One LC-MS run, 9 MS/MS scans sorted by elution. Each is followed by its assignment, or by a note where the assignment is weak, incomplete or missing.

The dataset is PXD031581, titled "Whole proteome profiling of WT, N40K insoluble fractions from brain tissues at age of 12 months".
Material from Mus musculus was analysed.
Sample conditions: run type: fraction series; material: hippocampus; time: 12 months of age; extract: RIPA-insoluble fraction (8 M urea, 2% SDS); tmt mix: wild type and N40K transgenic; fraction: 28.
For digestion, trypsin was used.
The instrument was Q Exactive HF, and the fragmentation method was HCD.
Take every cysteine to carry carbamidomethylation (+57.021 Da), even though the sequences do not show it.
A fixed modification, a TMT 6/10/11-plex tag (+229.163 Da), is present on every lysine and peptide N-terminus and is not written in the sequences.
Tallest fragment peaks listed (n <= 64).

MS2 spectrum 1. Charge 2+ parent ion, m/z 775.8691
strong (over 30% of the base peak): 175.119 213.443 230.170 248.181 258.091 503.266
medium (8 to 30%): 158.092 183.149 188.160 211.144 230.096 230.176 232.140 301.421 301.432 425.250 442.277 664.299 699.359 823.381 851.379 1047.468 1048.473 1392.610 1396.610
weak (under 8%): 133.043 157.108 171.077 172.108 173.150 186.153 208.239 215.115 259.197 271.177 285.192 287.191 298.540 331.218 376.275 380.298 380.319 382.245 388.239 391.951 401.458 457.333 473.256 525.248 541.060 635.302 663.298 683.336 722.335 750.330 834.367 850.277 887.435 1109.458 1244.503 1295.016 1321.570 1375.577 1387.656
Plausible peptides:
- GTDCSTPCPLGR selected as M+1	99%
Modified residues: only the fixed ones | Chemical formula: C59[13C]4H105N18[15N]O22S2 | Taxon: Mus musculus
What each peak is: intact tag (230.170) | y1 (175.119) | b3 (503.266) | b6 (851.379) | y9+i (1048.473) | y4-17 (425.250) | y1-17 (158.092) | a6 (823.381) | y6 (699.359) | y4 (442.277) | y9 (1047.468) | y2 (232.140) | b4+i (664.299) | immonium C(cam) (133.043) | a1 (259.197) | a5 (722.335) | b5 (750.330) | b2 (388.239) | y8 (887.435) | y2-17 (215.115) | b1 (287.191) | a4 (635.302) | b4 (663.298) | y1-18 (157.108) | PCPLG internal (525.248)

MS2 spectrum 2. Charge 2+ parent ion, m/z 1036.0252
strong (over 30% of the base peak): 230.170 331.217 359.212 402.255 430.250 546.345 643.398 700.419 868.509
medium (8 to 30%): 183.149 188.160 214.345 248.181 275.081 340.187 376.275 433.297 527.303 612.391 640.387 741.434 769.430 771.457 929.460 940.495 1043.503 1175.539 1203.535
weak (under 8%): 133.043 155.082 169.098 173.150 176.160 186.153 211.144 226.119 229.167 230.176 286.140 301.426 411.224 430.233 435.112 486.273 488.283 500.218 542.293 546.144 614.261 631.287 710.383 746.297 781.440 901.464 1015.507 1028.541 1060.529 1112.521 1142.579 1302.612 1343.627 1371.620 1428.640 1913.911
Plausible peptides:
- EAPLECNCPAGPP(ox)GK	75%
- something unlisted	25%
What each peak is: intact tag (230.170) | y4 (643.398) | b1 (359.212) | b2 (430.250) | y5 (700.419) | y7 (868.509) | y3 (546.345) | a1 (331.217) | a2 (402.255) | b5 (769.430) | b4 (640.387) | y1 (376.275) | b3 (527.303) | a8 (1175.539) | a4 (612.391) | PLE internal (340.187) | b7 (1043.503) | b8 (1203.535) | y6 (771.457) | a5 (741.434) | CN internal (275.081) | b6 (929.460) | y2 (433.297) | PL-28 internal (183.149) | CNC internal (435.112) | y8 (1028.541) | PL internal (211.144) | PAG internal (226.119) | immonium C(cam) (133.043) | a6 (901.464) | AP internal (169.098) | PLEC internal (500.218) | b10 (1371.620) | PLECN internal (614.261) | APLE internal (411.224) | GP internal (155.082) | b11 (1428.640) | a7 (1015.507) | a10 (1343.627) | y9 (1142.579) | y10 (1302.612)

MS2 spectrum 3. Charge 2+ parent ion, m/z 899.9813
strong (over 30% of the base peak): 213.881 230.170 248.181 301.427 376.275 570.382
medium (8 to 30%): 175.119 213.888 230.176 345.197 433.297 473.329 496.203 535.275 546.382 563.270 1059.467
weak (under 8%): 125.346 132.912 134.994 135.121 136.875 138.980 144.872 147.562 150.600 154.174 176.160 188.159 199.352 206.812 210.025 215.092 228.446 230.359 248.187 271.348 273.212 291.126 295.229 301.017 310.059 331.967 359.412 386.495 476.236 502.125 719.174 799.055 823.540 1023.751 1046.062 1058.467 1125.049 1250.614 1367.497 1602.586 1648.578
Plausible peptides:
- DMSPPEGDVAPPK selected as M+1	99%
Modified residues: only the fixed ones | Chemical formula: C73[13C]8H130N16[15N]2O25S | Taxon: Mus musculus
What each peak is: intact tag (230.170) | y1 (376.275) | y3 (570.382) | y2 (473.329) | PPEGD internal (496.203) | b1 (345.197) | b3 (563.270) | a3 (535.275) | b8+i (1059.467) | b2 (476.236) | b8 (1058.467)

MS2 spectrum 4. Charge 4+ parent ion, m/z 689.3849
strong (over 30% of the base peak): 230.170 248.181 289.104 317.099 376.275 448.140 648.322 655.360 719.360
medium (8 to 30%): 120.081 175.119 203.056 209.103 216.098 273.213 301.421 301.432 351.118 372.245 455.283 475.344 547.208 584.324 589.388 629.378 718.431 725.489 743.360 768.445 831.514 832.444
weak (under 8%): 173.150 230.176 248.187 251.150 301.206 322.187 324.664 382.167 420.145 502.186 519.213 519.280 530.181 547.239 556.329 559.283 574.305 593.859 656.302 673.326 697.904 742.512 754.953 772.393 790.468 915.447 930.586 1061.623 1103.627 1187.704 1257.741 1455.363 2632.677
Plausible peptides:
- AAM(ox)EALQSQALHATSQQPLRK selected as M+1	98%
Modified residues: oxidation on M3 | Chemical formula: C112[13C]8H203N33[15N]2O36S | Taxon: Mus musculus
What each peak is: intact tag (230.170) | y1 (376.275) | b5-64 (655.360) | b4 (648.322) | b5 (719.360) | b4-64 (584.324) | y9(2+) (629.378) | b6-64 (768.445) | b6 (832.444) | y4-17 (725.489) | b2 (372.245) | a1 (273.213) | b3-64 (455.283) | y9 (1257.741) | b1 (301.206) | y10(2+) (697.904) | ALH internal (322.187) | b3 (519.280) | y4 (742.512) | y8(2+) (593.859)

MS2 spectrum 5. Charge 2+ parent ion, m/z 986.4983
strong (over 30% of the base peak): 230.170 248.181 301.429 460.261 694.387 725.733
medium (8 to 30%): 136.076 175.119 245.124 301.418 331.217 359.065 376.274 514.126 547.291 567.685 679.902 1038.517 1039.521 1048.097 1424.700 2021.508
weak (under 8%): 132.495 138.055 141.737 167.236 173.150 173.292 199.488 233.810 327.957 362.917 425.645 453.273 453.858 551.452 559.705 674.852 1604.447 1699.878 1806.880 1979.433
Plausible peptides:
- TESLSADAGTDYVGISR selected as M+1	85%
- something unlisted	15%
Modified residues: only the fixed ones | Chemical formula: C80[13C]4H136N21[15N]O32 | Taxon: Mus musculus
What each peak is: intact tag (230.170) | y6 (694.387) | b2 (460.261) | y1 (175.119) | y10+i (1039.521) | y2-17 (245.124) | b3 (547.291) | b1 (331.217) | immonium Y (136.076) | y10 (1038.517) | y14 (1424.700)

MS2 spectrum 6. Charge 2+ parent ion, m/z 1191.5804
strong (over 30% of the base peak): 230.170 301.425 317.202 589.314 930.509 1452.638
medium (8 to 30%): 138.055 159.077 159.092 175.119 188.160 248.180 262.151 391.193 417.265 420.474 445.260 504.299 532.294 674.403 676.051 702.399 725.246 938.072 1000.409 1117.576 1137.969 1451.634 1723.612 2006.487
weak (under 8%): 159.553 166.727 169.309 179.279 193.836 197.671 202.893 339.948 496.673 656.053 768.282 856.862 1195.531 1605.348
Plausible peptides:
- SQSGILDGEAATWSATGEESR selected as M+1	90%
Modified residues: only the fixed ones | Chemical formula: C96[13C]4H158N27[15N]O39 | Taxon: Mus musculus
What each peak is: intact tag (230.170) | y14+i (1452.638) | b4 (589.314) | b7 (930.509) | b1 (317.202) | y2 (262.151) | b2 (445.260) | y14 (1451.634) | a5 (674.403) | y3 (391.193) | b5 (702.399) | y1 (175.119) | a2 (417.265) | immonium W (159.092) | a3 (504.299) | b3 (532.294)

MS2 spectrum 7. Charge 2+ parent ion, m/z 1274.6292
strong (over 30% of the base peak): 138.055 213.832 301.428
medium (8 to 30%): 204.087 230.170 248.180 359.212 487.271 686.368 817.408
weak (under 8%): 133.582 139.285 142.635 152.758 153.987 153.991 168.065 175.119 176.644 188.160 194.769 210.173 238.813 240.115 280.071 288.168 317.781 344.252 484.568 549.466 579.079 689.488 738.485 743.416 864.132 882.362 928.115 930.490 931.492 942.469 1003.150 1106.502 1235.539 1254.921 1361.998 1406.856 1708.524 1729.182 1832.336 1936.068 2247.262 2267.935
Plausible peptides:
- EQAQMLQTMQEQEQAAQGLR selected as M+1	85%
- something unlisted	15%
Modified residues: only the fixed ones | Chemical formula: C101[13C]4H176N31[15N]O37S2 | Taxon: Mus musculus
What each peak is: intact tag (230.170) | b4 (686.368) | b2 (487.271) | b1 (359.212) | b5 (817.408) | y1 (175.119) | b6+i (931.492) | b6 (930.490) | y7 (743.416)

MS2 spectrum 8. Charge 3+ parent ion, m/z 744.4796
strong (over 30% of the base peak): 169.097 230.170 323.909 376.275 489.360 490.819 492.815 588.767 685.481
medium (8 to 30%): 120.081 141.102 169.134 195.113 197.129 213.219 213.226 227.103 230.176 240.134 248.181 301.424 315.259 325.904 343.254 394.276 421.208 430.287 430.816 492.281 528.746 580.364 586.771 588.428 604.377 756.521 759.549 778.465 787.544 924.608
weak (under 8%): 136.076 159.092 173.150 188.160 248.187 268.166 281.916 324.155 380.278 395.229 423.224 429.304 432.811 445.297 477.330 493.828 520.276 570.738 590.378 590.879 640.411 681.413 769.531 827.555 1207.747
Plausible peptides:
- ISKPPPEVPAAPVLK selected as M+1	99%
Modified residues: only the fixed ones | Chemical formula: C97[13C]12H183N20[15N]3O25 | Taxon: Mus musculus
What each peak is: intact tag (230.170) | y4 (685.481) | y1 (376.275) | y2 (489.360) | b3 (787.544) | PAA internal (240.134) | y7 (924.608) | a3 (759.549) | PPPE internal (421.208) | b7(2+) (604.377) | y5 (756.521) | y3 (588.428) | b1 (343.254) | a1 (315.259) | b2 (430.287) | b3(2+) (394.276) | PPPEV internal (520.276) | PPEV internal (423.224) | PPE internal (324.155) | VPA internal (268.166) | y6 (827.555) | b3-18 (769.531) | b7 (1207.747)

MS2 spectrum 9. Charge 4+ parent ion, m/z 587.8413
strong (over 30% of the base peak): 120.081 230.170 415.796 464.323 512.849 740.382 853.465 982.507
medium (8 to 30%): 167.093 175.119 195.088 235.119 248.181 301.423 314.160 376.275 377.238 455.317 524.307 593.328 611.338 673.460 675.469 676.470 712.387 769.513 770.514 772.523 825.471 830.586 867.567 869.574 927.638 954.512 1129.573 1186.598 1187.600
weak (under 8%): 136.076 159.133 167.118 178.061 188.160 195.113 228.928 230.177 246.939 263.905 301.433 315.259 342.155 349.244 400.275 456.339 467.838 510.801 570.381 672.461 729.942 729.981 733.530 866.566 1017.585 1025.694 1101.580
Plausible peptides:
- FFSELEFGHPPPKK selected as M+1	99%
Modified residues: only the fixed ones | Chemical formula: C105[13C]12H174N21[15N]3O26
What each peak is: y4(2+) (464.323) | intact tag (230.170) | b4 (740.382) | immonium F (120.081) | y5(2+) (512.849) | y3(2+) (415.796) | b6 (982.507) | b5 (853.465) | y1 (376.275) | b1 (377.238) | b2 (524.307) | GH-28 internal (167.093) | b3 (611.338) | y3 (830.586) | GH internal (195.088) | a4 (712.387) | y4 (927.638) | b8+i (1187.600) | HP internal (235.119) | b8 (1186.598) | PK internal (455.317) | a6 (954.512) | b7 (1129.573) | a5 (825.471) | b3-18 (593.328) | a1 (349.244) | FGH internal (342.155) | PP internal (195.113) | a7 (1101.580) | PP-28 internal (167.118) | y2 (733.530)